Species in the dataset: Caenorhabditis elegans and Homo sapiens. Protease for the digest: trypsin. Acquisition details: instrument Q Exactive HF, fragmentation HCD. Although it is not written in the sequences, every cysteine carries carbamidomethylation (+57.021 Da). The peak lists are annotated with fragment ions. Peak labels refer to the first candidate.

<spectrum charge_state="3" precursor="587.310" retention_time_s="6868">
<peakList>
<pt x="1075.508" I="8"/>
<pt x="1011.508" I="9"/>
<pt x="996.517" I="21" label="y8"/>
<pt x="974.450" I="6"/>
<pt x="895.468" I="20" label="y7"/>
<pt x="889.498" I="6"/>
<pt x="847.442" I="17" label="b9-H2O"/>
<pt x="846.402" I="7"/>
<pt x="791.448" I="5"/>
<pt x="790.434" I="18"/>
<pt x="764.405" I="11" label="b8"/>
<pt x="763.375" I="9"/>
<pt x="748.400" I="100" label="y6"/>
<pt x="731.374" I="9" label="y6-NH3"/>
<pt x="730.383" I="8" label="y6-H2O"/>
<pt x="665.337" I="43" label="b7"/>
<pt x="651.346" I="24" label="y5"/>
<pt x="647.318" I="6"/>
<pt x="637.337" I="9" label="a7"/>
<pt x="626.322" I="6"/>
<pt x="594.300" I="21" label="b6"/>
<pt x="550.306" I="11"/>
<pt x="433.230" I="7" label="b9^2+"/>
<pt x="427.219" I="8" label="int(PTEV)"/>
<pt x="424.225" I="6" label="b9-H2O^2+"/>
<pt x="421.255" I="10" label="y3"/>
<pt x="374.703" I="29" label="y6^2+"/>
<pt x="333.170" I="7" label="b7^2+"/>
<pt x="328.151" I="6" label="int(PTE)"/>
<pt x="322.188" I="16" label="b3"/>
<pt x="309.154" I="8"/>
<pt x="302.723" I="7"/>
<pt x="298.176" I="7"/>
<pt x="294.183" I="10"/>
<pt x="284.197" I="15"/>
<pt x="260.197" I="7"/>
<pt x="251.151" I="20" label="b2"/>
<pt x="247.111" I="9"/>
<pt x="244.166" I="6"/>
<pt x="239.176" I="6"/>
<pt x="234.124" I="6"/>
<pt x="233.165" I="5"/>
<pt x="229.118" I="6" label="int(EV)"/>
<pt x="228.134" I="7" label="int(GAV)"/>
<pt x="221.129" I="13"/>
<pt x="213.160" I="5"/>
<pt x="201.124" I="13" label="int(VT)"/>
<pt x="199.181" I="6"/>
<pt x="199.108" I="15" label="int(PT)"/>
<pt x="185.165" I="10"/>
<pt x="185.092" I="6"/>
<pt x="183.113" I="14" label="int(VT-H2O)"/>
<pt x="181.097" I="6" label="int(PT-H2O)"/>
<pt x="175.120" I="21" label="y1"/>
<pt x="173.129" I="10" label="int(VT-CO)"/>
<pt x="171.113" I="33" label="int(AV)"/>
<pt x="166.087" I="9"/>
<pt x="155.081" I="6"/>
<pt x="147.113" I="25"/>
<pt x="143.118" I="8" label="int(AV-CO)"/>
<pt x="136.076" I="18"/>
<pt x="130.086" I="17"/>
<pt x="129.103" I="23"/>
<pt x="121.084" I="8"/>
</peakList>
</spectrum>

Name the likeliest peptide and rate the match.
LHATNGAVTFPTEVFR
Match probability: 99%

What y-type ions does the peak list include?
y1, y3, y5, y6, y7 and y8.

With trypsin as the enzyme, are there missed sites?
No missed cleavages.

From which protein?
Major sperm protein (CELE_R07E5.15, O62342, Caenorhabditis elegans), residues 39 to 54.

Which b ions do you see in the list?
b2, b3, b6, b7, b8 and b9.